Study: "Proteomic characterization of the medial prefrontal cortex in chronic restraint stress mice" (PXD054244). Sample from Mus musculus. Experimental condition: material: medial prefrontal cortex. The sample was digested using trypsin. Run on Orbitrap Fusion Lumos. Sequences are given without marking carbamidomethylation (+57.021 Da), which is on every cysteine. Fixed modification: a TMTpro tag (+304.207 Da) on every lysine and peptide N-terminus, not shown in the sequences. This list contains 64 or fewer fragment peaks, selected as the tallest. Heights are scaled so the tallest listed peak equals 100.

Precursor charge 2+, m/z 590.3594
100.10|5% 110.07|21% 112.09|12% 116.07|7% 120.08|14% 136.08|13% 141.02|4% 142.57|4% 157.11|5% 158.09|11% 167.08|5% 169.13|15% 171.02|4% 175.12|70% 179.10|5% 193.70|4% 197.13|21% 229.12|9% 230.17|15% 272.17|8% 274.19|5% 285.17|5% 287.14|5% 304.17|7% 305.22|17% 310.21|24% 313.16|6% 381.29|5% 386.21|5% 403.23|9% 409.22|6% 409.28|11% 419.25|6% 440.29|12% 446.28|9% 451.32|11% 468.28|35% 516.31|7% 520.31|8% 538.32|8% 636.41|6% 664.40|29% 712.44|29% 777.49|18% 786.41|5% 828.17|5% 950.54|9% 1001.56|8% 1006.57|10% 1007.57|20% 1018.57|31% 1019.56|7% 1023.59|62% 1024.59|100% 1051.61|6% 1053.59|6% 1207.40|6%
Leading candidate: YPVLVER - 0.95
Modified residues: only the fixed ones
Intensity explained: 41%
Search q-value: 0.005
Identified fragments: 175.12: y1+ | 304.17: y2+ | 403.23: y3+ | 516.31: y4+ | 712.44: y6+ | 468.28: b1+ | 664.40: b3+ | 777.49: b4+ | 157.11: y1-H2O+ | 158.09: y1-NH3+ | 287.14: y2-NH3+ | 386.21: y3-NH3+ | 440.29: a1+ | 636.41: a3+ | 310.21: internal-PVL | 409.28: internal-PVLV | 538.32: internal-PVLVE | 112.09: immonium R-NH3 | 136.08: immonium Y | 305.22: tag ion